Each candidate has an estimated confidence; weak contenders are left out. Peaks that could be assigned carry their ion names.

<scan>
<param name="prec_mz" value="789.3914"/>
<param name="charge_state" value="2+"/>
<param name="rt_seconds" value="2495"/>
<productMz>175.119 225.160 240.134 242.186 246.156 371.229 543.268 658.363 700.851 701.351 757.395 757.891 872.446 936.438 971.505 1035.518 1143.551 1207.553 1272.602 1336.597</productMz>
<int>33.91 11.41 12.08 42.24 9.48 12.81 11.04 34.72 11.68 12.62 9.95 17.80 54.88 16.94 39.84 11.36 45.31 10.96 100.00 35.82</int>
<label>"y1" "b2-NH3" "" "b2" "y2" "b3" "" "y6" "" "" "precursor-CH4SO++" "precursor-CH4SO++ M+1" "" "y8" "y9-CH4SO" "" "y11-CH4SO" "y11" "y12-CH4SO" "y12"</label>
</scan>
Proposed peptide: LKEGDVMM[+15.9949]GQQVAR (prob. 55%); else LKEGDVM[+15.9949]MGQQVAR (prob. 45%)
The doubt is over which residue is modified.
Species: Equus caballus

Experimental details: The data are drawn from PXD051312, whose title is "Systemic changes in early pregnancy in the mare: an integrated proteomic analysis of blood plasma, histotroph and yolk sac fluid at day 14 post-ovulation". Origin (species): Equus caballus. For digestion, trypsin was used. Fragmentation | HCD.